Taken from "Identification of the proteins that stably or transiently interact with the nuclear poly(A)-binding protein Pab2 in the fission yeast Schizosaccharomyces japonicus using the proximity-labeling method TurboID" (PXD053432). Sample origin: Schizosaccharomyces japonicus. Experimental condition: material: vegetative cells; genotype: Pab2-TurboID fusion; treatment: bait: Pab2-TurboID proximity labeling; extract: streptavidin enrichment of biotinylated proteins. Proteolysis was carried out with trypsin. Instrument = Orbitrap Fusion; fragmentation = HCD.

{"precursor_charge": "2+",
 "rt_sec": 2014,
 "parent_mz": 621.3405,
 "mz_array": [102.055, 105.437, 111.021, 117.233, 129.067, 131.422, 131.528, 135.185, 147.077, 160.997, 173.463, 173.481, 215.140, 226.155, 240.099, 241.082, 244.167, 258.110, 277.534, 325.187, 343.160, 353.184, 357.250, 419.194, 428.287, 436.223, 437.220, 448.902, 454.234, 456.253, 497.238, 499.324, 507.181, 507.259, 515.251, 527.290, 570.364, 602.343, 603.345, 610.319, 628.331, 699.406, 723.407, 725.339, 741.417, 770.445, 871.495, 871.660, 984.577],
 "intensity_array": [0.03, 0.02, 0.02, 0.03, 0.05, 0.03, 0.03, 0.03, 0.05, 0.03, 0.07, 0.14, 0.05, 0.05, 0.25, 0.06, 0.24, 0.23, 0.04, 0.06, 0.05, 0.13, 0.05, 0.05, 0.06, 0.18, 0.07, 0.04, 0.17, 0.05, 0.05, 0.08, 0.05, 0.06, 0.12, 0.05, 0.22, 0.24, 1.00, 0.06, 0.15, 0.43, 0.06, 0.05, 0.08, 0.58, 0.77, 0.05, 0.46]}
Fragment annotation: 244.17 [y2+ +PK] | 357.25 [y3+ +L] | 428.29 [y4+ +A] | 499.32 [y5+ +A] | 570.36 [y6+ +A] | 699.41 [y7+ +E] | 770.45 [y8+ +A] | 871.50 [y9+ +T] | 984.58 [y10+ +L] | 258.11 [b2+ +EQ] | 226.16 [y2-H2O+] | 240.10 [b2-H2O+] | 241.08 [b2-NH3+] | 353.18 [b3-H2O+] | 454.23 [b4-H2O+] | 102.06 [a1+] | 215.14 [int(LT)]
Match: EQLTAEAAALPK (confidence 0.99)
Error: +0.1 ppm
Matched intensity: 56%
Cleavages seen: 9 of 11
Protein: Sulfate adenylyltransferase (sua1, B6K4C0)
Organism: Schizosaccharomyces japonicus
Neutral mass: 1240.666 Da
Residues whose order the peaks leave open: E1-Q2, P11-K12